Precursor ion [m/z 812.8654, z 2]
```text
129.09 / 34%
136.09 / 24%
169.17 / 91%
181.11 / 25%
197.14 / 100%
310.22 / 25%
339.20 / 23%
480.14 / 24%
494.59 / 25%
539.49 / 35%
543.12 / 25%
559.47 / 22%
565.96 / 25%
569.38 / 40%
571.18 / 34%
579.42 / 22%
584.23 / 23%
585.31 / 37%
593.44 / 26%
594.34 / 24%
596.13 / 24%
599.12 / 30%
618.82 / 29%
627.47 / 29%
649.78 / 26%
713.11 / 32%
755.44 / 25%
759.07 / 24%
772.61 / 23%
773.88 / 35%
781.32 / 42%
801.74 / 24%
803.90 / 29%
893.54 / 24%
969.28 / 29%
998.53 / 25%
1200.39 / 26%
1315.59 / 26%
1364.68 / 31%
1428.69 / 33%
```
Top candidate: PVLDSDGSYFM[Oxidation]YSK, 70%
Neutral mass: 1623.716 Da
Ion assignments:
```text
129.09 / 34% = y1-H2O
136.09 / 24% = immonium Y
169.17 / 91% = a2
181.11 / 25% = unassigned
197.14 / 100% = b2
310.22 / 25% = b3
339.20 / 23% = unassigned
480.14 / 24% = unassigned
494.59 / 25% = unassigned
539.49 / 35% = unassigned
543.12 / 25% = unassigned
559.47 / 22% = unassigned
565.96 / 25% = unassigned
569.38 / 40% = unassigned
571.18 / 34% = unassigned
579.42 / 22% = unassigned
584.23 / 23% = unassigned
585.31 / 37% = unassigned
593.44 / 26% = unassigned
594.34 / 24% = unassigned
596.13 / 24% = unassigned
599.12 / 30% = unassigned
618.82 / 29% = unassigned
627.47 / 29% = b6
649.78 / 26% = unassigned
713.11 / 32% = unassigned
755.44 / 25% = y13-H2O²⁺
759.07 / 24% = unassigned
772.61 / 23% = unassigned
773.88 / 35% = unassigned
781.32 / 42% = unassigned
801.74 / 24% = unassigned
803.90 / 29% = precursor-H2O²⁺
893.54 / 24% = unassigned
969.28 / 29% = unassigned
998.53 / 25% = y8
1200.39 / 26% = y10
1315.59 / 26% = y11
1364.68 / 31% = unassigned
1428.69 / 33% = y12
```

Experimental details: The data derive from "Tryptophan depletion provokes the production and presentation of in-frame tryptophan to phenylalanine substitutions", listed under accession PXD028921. The sample material stems from Homo sapiens. Cells treated with MG-132 (10 µM, 4 h), lysed, anti-V5 pulldown on protein G Dynabeads, short SDS-PAGE lane, in-gel trypsin digestion; nanoLC-MS/MS on an Orbitrap Fusion with 90-min gradient. Sample details: material: cells; treatment: interferon-gamma; extract: anti-V5 immunoprecipitation, in-gel tryptic digest; method: nanoLC-MS/MS, Orbitrap Fusion. Proteins were cut into peptides with trypsin. The peptide ions were fragmented by HCD. Fragment m/z values are accurate only to about 0.5.